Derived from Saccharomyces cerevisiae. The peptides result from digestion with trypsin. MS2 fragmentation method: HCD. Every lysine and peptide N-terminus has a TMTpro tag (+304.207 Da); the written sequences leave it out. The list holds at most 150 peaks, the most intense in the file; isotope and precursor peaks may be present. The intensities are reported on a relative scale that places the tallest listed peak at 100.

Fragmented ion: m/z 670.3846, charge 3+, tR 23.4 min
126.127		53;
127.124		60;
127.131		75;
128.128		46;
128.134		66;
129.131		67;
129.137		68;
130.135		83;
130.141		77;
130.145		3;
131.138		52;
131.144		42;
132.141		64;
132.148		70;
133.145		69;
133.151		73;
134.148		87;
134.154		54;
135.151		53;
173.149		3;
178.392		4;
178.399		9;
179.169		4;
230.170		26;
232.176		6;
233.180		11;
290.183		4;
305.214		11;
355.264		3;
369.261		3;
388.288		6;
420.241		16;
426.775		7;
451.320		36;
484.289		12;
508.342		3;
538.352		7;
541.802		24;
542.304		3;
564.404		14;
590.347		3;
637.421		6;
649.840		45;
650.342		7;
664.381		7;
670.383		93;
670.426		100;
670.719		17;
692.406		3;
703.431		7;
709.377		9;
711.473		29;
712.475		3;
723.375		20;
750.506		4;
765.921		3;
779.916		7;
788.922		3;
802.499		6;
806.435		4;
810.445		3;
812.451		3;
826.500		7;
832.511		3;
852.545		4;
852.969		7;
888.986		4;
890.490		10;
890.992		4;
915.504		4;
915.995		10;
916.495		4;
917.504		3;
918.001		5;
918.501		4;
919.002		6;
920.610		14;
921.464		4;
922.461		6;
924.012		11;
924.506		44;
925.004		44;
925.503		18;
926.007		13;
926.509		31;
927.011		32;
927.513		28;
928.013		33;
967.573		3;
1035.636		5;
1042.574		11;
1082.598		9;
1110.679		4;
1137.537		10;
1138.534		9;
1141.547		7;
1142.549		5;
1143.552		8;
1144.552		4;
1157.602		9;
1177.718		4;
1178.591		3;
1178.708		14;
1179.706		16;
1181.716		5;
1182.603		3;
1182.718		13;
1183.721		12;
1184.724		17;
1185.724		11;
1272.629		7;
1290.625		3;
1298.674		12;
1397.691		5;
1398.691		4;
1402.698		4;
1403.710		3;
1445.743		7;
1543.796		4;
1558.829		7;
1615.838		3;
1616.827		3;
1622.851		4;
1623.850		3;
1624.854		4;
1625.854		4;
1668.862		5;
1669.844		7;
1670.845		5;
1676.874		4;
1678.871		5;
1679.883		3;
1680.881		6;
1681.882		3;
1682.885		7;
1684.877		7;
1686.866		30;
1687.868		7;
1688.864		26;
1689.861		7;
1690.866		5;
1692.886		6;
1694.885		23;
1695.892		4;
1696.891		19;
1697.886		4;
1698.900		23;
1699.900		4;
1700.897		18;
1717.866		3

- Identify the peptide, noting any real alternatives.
    KDDDTDFLK - 0.99

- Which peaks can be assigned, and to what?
  670.383 -> precursor+++, 134.148 -> reporter, 130.135 -> reporter, 130.141 -> reporter, 127.131 -> reporter, 133.151 -> reporter, 132.148 -> reporter, 133.145 -> reporter, 129.137 -> reporter, 129.131 -> reporter, 128.134 -> reporter, 132.141 -> reporter, 127.124 -> reporter, 134.154 -> reporter, 126.127 -> reporter, 135.151 -> reporter, 131.138 -> reporter, 128.128 -> reporter, 649.840 -> b6++, 131.144 -> reporter, 451.320 -> y1, 711.473 -> y3, 541.802 -> b4++, 723.375 -> b7++, 670.719 -> precursor+++ 13C, 564.404 -> y2, 484.289 -> b3++, 1298.674 -> b6, 1042.574 -> y6, 305.214 -> intact tag, 1082.598 -> b4, 1157.602 -> y7, 779.916 -> b8++, 1445.743 -> b7, 650.342 -> b6++ 13C, 1272.629 -> y8, 426.775 -> b2++, 664.381 -> precursor-H2O+++, 826.500 -> y4, 1558.829 -> b8, 852.545 -> b2, 369.261 -> b1++, 712.475 -> y3 13C, 130.145 -> reporter, 967.573 -> b3, 542.304 -> b4++ 13C